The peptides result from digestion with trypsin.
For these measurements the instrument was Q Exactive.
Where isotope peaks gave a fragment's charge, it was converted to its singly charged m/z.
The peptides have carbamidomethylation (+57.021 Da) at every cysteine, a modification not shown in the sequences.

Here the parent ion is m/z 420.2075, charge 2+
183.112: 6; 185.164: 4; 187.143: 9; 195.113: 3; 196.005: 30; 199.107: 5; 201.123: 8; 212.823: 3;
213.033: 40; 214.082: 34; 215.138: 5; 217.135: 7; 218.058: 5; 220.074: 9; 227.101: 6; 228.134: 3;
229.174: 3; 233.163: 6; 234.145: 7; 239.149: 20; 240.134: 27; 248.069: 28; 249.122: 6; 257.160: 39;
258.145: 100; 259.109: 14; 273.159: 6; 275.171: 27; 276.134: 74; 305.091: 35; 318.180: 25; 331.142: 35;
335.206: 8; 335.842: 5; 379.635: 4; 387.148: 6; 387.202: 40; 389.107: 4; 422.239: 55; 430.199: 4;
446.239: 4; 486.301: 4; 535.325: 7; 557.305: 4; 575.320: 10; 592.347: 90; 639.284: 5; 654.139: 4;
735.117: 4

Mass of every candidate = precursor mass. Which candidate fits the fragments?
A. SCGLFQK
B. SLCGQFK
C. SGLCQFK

Pick A, SCGLFQK.

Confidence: fairly high, 95%
Fragment annotation:
218.058	CG internal
220.074	a2
248.069	b2
257.160	y2-H2O
258.145	y2-NH3
275.171	y2
276.134	FQ internal
305.091	b3
318.180	GLF internal
331.142	CGL internal
422.239	y3
446.239	GLFQ internal
535.325	y4
575.320	y5-NH3
592.347	y5